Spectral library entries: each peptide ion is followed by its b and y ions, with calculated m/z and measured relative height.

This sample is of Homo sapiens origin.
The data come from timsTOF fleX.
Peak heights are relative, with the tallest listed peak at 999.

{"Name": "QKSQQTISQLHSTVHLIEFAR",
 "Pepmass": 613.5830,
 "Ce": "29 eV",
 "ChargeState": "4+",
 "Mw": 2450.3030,
 "MZ": [393.224, 443.251, 522.267, 586.825, 600.310, 635.351, 640.341, 655.354, 701.358, 711.896, 748.435, 775.926, 814.442, 819.442, 852.445, 875.984, 885.494, 908.987, 926.507, 984.562, 990.537, 1029.532, 1085.610, 1142.616, 1172.642],
 "I": [544, 666, 276, 707, 349, 999, 171, 211, 495, 869, 455, 495, 195, 374, 333, 512, 171, 601, 374, 292, 552, 81, 106, 89, 487],
 "label": ["y3", "y7^2+", "y4", "y10^2+", "b5", "y5", "b11^2+", "y11^2+", "b6", "y12^2+", "y6", "y13^2+", "b7", "y14^2+", "b15^2+", "y15^2+", "y7", "b16^2+", "y16^2+", "y8", "y17^2+", "b9", "y9", "b10", "y10"]}

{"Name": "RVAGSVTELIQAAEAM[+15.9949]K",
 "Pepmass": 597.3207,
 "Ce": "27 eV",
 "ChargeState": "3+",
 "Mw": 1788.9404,
 "MZ": [365.185, 439.226, 457.259, 471.267, 494.228, 565.265, 570.336, 577.830, 613.349, 636.302, 671.383, 713.388, 764.361, 800.426, 877.445, 913.510, 990.529, 1026.594, 1119.571, 1220.619],
 "I": [303, 386, 999, 341, 525, 519, 297, 493, 493, 942, 455, 266, 493, 354, 544, 430, 285, 512, 228, 272],
 "label": ["y3", "y8^2+", "b9^2+", "b5", "y4", "y5", "b6", "b11^2+", "b12^2+", "y6", "b7", "b14^2+", "y7", "b8", "y8", "b9", "y9", "b10", "y10", "y11"]}

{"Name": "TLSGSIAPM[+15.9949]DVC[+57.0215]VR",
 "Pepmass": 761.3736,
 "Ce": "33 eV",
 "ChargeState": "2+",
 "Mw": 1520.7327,
 "MZ": [559.309, 795.349, 892.402, 963.439, 1088.529, 1307.608],
 "I": [666, 786, 613, 999, 639, 120],
 "label": ["b6", "y6", "y7", "y8", "b11", "y12"]}

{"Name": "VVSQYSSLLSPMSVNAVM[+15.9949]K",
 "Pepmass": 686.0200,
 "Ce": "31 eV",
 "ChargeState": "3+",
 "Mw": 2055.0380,
 "MZ": [393.217, 448.222, 464.254, 496.749, 540.265, 577.298, 578.297, 664.330, 677.365, 751.362, 764.397, 864.446, 895.438, 929.458, 977.530, 992.490, 1064.562, 1079.522, 1192.606],
 "I": [344, 350, 416, 488, 488, 200, 472, 255, 366, 244, 999, 549, 250, 289, 283, 966, 178, 294, 50],
 "label": ["y3", "y8^2+", "y4", "y9^2+", "y10^2+", "b5", "y5", "b6", "y6", "b7", "y7", "b8", "y8", "y17^2+", "b9", "y9", "b10", "y10", "y11"]}